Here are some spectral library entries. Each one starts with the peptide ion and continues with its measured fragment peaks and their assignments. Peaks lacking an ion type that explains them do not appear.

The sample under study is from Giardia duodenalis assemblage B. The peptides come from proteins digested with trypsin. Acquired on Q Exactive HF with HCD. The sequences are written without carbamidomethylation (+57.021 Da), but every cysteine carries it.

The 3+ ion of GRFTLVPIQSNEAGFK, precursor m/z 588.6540
```text
{129.1023, 25%} (y_1-H2O);
{147.1123, 10%} (y_1);
{183.1490, 42%} (int PI-CO);
{187.1440, 100%} (int TL-CO);
{211.1437, 13%} (int PI);
{215.1390, 20%} (int TL);
{339.2025, 9%} (int PIQ);
{351.2034, 9%} (y_3);
{386.2297, 7%} (b_7++);
{422.2408, 10%} (y_4);
{545.7811, 8%} (y_10++);
{547.3387, 9%} (a_5);
{551.2817, 5%} (y_5);
{575.3302, 37%} (b_5);
{646.4037, 32%} (a_6);
{665.3218, 6%} (y_6);
{674.3978, 75%} (b_6);
{752.3563, 28%} (y_7);
{856.5406, 6%} (a_8);
{862.4067, 7%} (y_8-H2O);
{863.3870, 24%} (y_8-NH3);
{880.4147, 31%} (y_8);
{884.5282, 7%} (b_8);
{993.4984, 10%} (y_9);
{1090.5514, 14%} (y_10)
```
Assignment confidence: almost certain, 99%

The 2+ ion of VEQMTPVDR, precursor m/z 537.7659
```text
{84.0452, 23%} (E-H2O immonium);
{101.0714, 48%} (Q immonium);
{102.0555, 17%} (E immonium);
{175.1191, 52%} (y_1);
{201.1231, 82%} (a_2);
{229.1186, 51%} (b_2);
{240.0974, 16%} (int EQ-H2O);
{243.6371, 18%} (y_4++);
{258.1087, 15%} (int EQ);
{260.1068, 7%} (int QM);
{290.1463, 8%} (y_2);
{357.1768, 27%} (b_3);
{414.7046, 43%} (y_7-H2O++);
{469.2406, 6%} (y_4-NH3);
{486.2669, 100%} (y_4);
{587.3155, 54%} (y_5);
{718.3563, 63%} (y_6);
{829.3820, 22%} (y_7-NH3);
{846.4147, 52%} (y_7);
{975.4532, 8%} (y_8)
```
Assignment confidence: almost certain, 99%

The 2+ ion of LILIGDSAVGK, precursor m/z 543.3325
```text
{84.0814, 30%} (K-NH3 immonium);
{86.0971, 100%} (L/I immonium);
{129.1024, 87%} (y_1-H2O);
{130.0876, 4%} (y_1-NH3);
{147.1126, 8%} (y_1);
{199.1804, 44%} (a_2);
{204.1341, 4%} (y_2);
{227.1753, 26%} (b_2);
{340.2600, 6%} (b_3);
{633.3203, 18%} (y_7);
{746.4052, 9%} (y_8);
{859.4874, 14%} (y_9)
```
Assignment confidence: almost certain, 99%

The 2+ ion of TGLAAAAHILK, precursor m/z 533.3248
```text
{74.0608, 13%} (a_1);
{86.0971, 100%} (L/I immonium);
{110.0714, 9%} (H immonium);
{129.1024, 32%} (y_1-H2O);
{131.0815, 6%} (a_2);
{143.0811, 7%} (int AA);
{147.1124, 10%} (y_1);
{159.0768, 19%} (b_2);
{272.1605, 29%} (b_3);
{396.2259, 7%} (b_5-H2O);
{581.3757, 6%} (y_5);
{652.4166, 13%} (y_6);
{723.4487, 25%} (y_7);
{794.4877, 27%} (y_8)
```
Assignment confidence: almost certain, 99%